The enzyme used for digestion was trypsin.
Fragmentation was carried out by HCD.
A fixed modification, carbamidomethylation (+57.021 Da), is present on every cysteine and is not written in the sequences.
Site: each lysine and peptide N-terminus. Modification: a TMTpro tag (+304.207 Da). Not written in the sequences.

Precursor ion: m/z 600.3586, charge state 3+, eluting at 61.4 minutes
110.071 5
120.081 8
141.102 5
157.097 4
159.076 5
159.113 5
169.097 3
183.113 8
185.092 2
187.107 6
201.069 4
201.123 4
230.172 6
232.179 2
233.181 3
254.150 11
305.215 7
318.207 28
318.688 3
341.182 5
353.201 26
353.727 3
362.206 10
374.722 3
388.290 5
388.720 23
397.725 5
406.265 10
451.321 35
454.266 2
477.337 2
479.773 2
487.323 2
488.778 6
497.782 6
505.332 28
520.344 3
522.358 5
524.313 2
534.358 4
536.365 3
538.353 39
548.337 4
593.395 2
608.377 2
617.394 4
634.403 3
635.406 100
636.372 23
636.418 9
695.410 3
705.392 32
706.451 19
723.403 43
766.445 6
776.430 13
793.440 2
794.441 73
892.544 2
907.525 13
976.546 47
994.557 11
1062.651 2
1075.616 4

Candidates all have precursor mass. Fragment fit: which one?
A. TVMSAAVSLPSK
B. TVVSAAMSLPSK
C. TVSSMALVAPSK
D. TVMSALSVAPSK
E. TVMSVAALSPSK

Option D, TVMSALSVAPSK.

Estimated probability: 0.99
Peak assignments: {"y(1)": 451.321, "y(2)": 538.353, "y(3)": 635.406, "y(3)(2+)": 318.207, "y(4)(2+)": 353.727, "y(6)": 892.544, "b(1)": 406.265, "b(2)": 505.332, "b(3)": 636.372, "b(4)": 723.403, "b(5)": 794.441, "b(6)": 907.525, "b(7)": 994.557, "y(2)-H2O": 520.344, "y(3)-H2O": 617.394, "b(2)-H2O": 487.323, "b(4)-H2O": 705.392, "b(5)-H2O": 776.430, "b(7)-H2O": 976.546, "b(8)-H2O": 1075.616, "a(2)": 477.337, "a(3)": 608.377, "a(4)": 695.410, "a(5)": 766.445, "int AP-CO": 141.102, "int PS-CO": 157.097, "int SA": 159.076, "int SV-CO": 159.113, "int AP": 169.097, "int LS-H2O": 183.113, "int PS": 185.092, "int SV": 187.107, "int LS": 201.123, "tag ion": 305.215}